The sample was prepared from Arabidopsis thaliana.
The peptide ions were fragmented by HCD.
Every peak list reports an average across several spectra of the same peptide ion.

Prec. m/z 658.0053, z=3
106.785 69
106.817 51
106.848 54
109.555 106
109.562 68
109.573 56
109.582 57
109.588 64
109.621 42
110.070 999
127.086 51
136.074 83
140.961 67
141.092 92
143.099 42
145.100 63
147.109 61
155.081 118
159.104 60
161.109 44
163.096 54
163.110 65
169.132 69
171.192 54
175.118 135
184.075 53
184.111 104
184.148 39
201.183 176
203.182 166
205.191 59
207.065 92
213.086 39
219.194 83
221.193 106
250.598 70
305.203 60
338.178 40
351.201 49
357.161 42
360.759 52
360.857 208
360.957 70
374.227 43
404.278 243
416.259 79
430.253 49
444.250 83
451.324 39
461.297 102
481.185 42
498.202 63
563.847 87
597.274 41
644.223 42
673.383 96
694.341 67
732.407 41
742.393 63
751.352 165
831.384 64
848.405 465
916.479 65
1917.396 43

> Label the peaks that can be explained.
m/z 175.118: y1 +R
m/z 338.178: y2 +Y
m/z 498.202: y3 +C(cam)
m/z 597.274: y4 +V
m/z 694.341: y5 +P
m/z 751.352: y6 +G
m/z 848.405: y7 +P
m/z 404.278: b1 +(itraq8)-V
m/z 461.297: b2 +G
m/z 673.383: b4 +PD
m/z 916.479: b7 +SVG
m/z 481.185: y3-NH3
m/z 831.384: y7-NH3
m/z 742.393: b5-H2O
m/z 127.086: internal-GP-CO
m/z 155.081: internal-GP
m/z 213.086: internal-PD
m/z 351.201: internal-PGPV
m/z 357.161: internal-PVC(cam)
m/z 110.070: immonium H
m/z 136.074: immonium Y

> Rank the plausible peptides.
(itraq8)-VGPDSVGAHPGPVC(cam)YR
Assignment confidence: very strong

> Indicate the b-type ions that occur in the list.
b1, b2, b4 and b7.

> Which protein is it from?
5-oxoprolinase 1 (OXP1, Q9FIZ7), residues 373 to 388.

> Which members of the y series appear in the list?
y1, y2, y3, y4, y5, y6 and y7.